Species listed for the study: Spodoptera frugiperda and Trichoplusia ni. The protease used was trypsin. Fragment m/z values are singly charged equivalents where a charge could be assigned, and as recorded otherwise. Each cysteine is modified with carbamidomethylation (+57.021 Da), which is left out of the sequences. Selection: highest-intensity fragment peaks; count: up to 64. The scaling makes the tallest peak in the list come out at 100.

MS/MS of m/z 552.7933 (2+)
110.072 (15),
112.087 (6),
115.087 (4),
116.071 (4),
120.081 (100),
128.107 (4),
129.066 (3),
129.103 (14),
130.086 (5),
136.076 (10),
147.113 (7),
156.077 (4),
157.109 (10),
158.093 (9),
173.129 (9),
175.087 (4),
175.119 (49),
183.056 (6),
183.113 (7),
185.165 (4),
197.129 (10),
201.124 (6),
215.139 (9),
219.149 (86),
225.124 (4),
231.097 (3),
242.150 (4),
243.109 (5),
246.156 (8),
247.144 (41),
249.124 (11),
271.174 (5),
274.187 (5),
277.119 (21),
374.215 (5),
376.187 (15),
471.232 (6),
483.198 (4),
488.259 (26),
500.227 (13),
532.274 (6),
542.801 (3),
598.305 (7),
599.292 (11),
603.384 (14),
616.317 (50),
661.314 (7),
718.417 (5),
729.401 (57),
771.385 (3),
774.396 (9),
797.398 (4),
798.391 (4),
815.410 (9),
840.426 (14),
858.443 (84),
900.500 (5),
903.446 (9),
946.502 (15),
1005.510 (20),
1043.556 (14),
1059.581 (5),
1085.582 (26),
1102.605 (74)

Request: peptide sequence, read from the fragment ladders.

Precursor m/z 552.7933 at 2+ works out to 1103.572 Da neutral mass.

y series, read from the C-terminus, starting from water plus a proton (19.018):
y1 175.119: +156.101 = R
y2 246.156: +71.037 = A
y3 374.215: +128.059 = Q
y4 488.259: +114.044 = N
y5 616.317: +128.058 = Q
y6 729.401: +113.084 = L/I
y7 858.443: +129.042 = E
y8 1005.510: +147.067 = F
Final y -> MH+: 99.07 = V

b ions in order from the N-terminus, measured from a proton (1.007):
b2 247.144: +246.137 = a gap consistent with F + V
b3 376.187: +129.043 = E

Sequence matched: VFEIQNQAR (theoretical mass 1103.572 Da). The ladders do not distinguish L from I.

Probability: 0.99
Explained peaks:
175.119,y1
246.156,y2
374.215,y3
488.259,y4
616.317,y5
729.401,y6
858.443,y7
1005.510,y8
247.144,b2
376.187,b3
157.109,y1-18
158.093,y1-17
471.232,y4-17
599.292,y5-17
840.426,y7-18
219.149,a2
242.150,int(IQ)
243.109,int(QN)
249.124,int(FE-28)
277.119,int(FE)
112.087,Imm-R-17
120.081,Imm-F